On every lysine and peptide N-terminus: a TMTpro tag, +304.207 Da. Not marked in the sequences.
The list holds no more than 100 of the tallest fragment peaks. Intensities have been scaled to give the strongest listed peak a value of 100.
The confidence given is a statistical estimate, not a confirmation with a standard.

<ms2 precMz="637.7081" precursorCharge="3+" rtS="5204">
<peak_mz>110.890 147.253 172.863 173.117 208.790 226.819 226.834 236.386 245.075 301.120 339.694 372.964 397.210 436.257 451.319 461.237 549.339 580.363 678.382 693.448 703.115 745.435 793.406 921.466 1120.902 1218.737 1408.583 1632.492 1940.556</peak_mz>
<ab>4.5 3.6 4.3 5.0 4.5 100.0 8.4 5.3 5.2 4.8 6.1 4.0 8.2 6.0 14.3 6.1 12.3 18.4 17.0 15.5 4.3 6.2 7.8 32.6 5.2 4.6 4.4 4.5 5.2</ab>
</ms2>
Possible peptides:
1. MLEDQLALLEK (85%)
2. MLEDQLAILEK (10%)
The I/L forms fit the peaks equally well.
Explained intensity: 38%
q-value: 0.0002
From protein: Cys/Met metabolism lyase (PLP-dependent) (Bd1386, Q6MN74)
Observed mass: 1910.102 Da
Residues whose order the peaks leave open: L6-L8
Explained peaks (top candidate): b1 at 436.257, y1 at 451.319, b2 at 549.339, y2 at 580.363, b3 at 678.382, y3 at 693.448, b4 at 793.406, b5 at 921.466

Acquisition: Sample source (organism): Bdellovibrio bacteriovorus HD100. Sample details: strain: HD100 and K-12 MG1655; material: cell pellet; genotype: wild type; medium: Ca/HEPES buffer. The proteins had been digested by trypsin. The mass spectrometer was Orbitrap Fusion Lumos.